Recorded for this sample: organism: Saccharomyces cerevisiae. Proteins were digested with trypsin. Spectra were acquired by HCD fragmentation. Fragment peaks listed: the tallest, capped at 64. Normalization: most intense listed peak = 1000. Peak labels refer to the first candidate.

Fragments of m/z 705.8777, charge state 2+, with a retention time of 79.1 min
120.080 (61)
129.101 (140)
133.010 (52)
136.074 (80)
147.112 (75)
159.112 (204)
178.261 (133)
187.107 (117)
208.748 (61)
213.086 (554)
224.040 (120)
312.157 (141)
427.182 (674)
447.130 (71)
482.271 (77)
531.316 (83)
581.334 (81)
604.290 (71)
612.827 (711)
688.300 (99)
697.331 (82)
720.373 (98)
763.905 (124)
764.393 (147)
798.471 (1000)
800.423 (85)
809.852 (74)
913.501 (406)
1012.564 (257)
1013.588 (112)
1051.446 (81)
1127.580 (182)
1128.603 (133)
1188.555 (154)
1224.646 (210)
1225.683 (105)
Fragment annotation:
147.112 y1+ +K
531.316 y5+
798.471 y8+ +PAV
913.501 y9+ +D
1012.564 y10+ +V
1127.580 y11+ +D
1224.646 y12+ +P
612.827 y12++
187.107 b2+ +SV
129.101 y1-H2O+
159.112 a2+
213.086 internal PD
312.157 internal VPD
427.182 internal PDVD
Putative peptide: SVPDVDPAVVDVAK - almost certain
Modified residues: none; Molecular formula: C62H103N15O22; Error: +0.5 ppm; Neutral mass: 1409.741 Da